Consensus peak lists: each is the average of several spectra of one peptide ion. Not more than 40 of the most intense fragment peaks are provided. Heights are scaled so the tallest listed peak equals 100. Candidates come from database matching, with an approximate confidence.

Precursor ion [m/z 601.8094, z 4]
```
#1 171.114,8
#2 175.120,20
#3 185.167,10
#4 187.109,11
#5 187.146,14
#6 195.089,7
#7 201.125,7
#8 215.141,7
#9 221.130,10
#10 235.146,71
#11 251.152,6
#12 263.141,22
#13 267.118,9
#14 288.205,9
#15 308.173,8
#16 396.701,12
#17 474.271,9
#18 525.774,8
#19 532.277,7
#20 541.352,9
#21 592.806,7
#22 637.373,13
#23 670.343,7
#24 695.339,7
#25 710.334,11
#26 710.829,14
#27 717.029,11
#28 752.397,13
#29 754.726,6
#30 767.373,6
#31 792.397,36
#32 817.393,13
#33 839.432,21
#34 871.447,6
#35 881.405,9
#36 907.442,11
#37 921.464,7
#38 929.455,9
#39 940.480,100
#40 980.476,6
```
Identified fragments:
y1: 175.12
internal IGH: 308.17
y6++: 396.70
y4: 532.28
y5: 695.34
y18+++: 717.03
y19+++: 754.73
y6: 792.40
y15++: 921.46
y7: 929.46
Assignment: (carb)-VIGHLAHGNLEYKHPYLEDR (highly likely, 95%)
Modifications: carbamylation on the N-terminus
Calculated mass: 2403.2084 Da
Cleavages seen: 8 of 19
From protein: ATP synthase gamma chain (atpG, P0ABA6)
Residues: 52-71
Taxon: Escherichia coli
Order taken from the database: G3-L5, A6-K13, L17-D19

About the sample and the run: Sample organism: Escherichia coli. Spectra were acquired by HCD fragmentation.